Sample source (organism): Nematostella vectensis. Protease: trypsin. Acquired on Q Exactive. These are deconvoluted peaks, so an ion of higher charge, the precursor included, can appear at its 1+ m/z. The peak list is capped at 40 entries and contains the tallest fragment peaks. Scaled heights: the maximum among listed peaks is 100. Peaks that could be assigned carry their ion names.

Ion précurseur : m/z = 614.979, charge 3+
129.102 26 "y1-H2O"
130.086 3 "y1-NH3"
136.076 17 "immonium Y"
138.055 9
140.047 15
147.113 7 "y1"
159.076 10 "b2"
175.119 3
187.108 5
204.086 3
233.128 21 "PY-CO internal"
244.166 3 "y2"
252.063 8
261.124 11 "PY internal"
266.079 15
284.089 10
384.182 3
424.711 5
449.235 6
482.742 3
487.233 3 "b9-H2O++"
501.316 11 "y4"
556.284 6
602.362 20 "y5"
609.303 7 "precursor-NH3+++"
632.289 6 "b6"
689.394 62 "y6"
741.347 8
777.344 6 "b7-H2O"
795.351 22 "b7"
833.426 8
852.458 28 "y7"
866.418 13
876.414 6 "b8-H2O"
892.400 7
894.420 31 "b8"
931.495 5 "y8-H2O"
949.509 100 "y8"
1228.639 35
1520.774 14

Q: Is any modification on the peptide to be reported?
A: No, none to report.

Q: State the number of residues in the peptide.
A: The peptide has 16 residues.

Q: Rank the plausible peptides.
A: {"TGTDEKYVPYSTTRPK": "near certain"}

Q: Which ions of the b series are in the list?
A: b2, b6, b7 and b8.

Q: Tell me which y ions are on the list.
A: y1, y2, y4, y5, y6, y7 and y8.

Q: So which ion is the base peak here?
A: The peak at m/z 949.509 is assigned to y8, which represents the last 8 residues (PYSTTRPK), charge 1+.

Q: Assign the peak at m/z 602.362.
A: m/z 602.362 represents y5, namely the last 5 residues (TTRPK), charge 1+.